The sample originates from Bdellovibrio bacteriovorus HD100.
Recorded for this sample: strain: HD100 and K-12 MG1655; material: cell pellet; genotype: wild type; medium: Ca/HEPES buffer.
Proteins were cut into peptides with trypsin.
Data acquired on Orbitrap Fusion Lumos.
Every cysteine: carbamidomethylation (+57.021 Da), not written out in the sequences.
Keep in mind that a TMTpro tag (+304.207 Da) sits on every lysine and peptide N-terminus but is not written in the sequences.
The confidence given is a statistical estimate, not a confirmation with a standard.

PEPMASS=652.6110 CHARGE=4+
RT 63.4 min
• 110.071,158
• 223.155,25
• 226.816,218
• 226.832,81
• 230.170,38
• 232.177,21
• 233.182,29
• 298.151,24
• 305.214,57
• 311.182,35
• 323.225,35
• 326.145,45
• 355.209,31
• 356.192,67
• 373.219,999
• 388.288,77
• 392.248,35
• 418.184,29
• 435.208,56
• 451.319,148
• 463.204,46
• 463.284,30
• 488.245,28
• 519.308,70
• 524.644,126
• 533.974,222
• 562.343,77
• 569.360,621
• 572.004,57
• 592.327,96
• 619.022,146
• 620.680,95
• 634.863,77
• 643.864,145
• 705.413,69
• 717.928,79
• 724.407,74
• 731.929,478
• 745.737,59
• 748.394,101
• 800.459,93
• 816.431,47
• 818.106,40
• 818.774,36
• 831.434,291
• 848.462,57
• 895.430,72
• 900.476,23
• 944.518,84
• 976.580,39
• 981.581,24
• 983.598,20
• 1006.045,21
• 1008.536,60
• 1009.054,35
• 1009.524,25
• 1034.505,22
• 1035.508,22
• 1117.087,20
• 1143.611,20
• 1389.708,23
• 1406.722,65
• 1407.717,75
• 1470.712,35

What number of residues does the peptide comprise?
Its length is 18 residues.

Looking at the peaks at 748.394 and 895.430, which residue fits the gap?
The match is methionine (M) with oxidation: gap 147.036, residue mass 147.035.

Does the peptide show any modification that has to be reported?
Yes, this peptide has oxidation on M12.

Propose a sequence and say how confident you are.
* SAELKPGGNHIM(+15.99)LFDPTR	0.99

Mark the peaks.
mz,ion
110.071,Imm-H
305.214,whole tag
326.145,int PGGN
355.209,y3-H2O
356.192,y3-NH3
373.219,y3
392.248,b1
463.204,int PGGNH
463.284,b2
488.245,y4
533.974,b10³⁺
569.360,b5²⁺
592.327,b3
620.680,b12³⁺
705.413,b4
731.929,b9²⁺
745.737,b15³⁺
748.394,y6
800.459,b10²⁺
831.434,y7-CH4SO
895.430,y7
944.518,y8-CH4SO
1406.722,y13-CH4SO
1407.717,y13-CH4SO iso1
1470.712,y13

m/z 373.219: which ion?
The signal at m/z 373.219 corresponds to y3, namely the last 3 residues (PTR), charge 1+.